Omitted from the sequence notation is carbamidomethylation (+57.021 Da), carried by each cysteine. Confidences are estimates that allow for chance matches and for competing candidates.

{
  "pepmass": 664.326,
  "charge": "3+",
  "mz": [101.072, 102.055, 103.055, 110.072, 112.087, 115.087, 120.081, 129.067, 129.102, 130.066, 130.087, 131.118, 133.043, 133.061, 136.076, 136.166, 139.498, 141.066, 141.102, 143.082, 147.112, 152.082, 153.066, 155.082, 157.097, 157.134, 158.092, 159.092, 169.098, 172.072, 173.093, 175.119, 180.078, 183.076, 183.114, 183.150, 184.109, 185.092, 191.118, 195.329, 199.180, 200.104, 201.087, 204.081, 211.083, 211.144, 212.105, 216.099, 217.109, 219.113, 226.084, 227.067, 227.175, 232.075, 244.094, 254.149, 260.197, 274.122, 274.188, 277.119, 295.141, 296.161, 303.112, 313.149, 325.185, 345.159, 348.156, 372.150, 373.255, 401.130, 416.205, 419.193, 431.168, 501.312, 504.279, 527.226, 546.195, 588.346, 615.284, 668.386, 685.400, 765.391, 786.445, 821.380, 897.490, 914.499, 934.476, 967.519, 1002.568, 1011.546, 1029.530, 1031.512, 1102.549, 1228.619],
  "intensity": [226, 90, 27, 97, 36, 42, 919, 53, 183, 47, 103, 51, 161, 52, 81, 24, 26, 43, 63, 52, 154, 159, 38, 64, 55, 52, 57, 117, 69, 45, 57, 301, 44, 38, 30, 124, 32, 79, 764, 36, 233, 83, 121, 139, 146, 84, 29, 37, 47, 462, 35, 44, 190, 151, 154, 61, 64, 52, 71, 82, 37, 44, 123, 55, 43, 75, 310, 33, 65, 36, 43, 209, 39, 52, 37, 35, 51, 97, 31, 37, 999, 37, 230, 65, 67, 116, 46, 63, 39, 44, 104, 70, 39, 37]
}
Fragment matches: imm Q = 101.072; imm E = 102.055; imm R-NH3 = 112.087; int AA-CO = 115.087; imm F = 120.081; imm C(cam) = 133.043; int AA = 143.082; int PS-CO = 157.097; y1-NH3 = 158.092; int EA-CO = 173.093; y1 = 175.119; int EA-H2O = 183.076; int PS = 185.092; a2 = 191.118; int AQ = 200.104; int EA = 201.087; int CA-CO = 204.081; int SQ = 216.099; b2 = 219.113; int CA = 232.075; int QD = 244.094; int LC = 274.122; y2 = 274.188; int FE = 277.119; int PSQ-H2O = 295.141; int CAA = 303.112; int PSQ = 313.149; int ALC = 345.159; b3 = 348.156; int QDQ = 372.150; y3 = 373.255; b4 = 419.193; int CAAQ = 431.168; y4 = 501.312; y5 = 588.346; y6 = 685.400; y7 = 786.445; y8 = 914.499; y9 = 1029.530; y11 = 1228.619
Best match: AFEALCAAQDQTPSQVVR
Confidence in the match: very high, 99%
Monoisotopic mass: 1989.9578 Da
Share of listed intensity explained: 66%
Precursor neutral mass: 1989.956 Da

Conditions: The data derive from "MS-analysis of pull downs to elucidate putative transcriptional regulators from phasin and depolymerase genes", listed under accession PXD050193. The sample material stems from Cupriavidus necator H16. Recorded for this sample: strain: Re2058/pCB113 (derived from H16); material: promoter pull-down eluate from crude protein extract; medium: mineral salts medium with canola oil and urea; treatment: promoter DNA pull-down. Enzyme: trypsin. Spectra were acquired on Q Exactive HF. Fragment m/z values are singly charged equivalents where a charge could be assigned, and as recorded otherwise.